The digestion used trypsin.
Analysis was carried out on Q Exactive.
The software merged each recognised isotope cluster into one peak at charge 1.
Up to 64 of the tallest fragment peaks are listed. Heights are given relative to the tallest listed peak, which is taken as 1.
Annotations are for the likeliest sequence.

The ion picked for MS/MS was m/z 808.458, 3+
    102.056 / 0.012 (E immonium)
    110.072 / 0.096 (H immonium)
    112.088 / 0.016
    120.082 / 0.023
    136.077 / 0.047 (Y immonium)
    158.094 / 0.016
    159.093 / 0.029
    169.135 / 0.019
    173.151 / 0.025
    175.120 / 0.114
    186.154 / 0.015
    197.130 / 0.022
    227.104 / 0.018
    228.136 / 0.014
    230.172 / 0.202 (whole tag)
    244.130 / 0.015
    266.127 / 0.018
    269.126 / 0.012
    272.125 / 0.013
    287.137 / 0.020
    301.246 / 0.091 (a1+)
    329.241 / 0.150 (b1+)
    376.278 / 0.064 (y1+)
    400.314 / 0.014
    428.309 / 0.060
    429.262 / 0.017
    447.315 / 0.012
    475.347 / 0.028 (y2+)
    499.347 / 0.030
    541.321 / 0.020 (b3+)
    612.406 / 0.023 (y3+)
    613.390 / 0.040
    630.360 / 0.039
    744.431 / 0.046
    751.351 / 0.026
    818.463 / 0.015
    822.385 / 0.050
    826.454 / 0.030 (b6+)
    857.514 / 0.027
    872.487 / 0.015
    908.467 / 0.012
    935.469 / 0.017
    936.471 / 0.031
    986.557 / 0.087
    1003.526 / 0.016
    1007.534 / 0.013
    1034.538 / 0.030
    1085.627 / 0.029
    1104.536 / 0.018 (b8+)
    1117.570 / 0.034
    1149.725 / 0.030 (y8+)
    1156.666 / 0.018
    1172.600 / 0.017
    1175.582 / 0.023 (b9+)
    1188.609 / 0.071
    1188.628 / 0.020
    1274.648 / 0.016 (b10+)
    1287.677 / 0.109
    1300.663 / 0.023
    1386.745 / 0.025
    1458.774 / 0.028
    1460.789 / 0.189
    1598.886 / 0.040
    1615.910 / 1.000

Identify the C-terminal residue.
Lysine, written K.

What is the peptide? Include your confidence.
(tmt)-VPDIGDYDAVPVIEVHVK(tmt) [secure, 99%]

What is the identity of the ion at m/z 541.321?
Assignment for m/z 541.321: b3+, i.e. the first 3 residues (VPD), charge 1+.

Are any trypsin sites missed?
None were missed.

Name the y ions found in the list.
y1, y2, y3 and y8.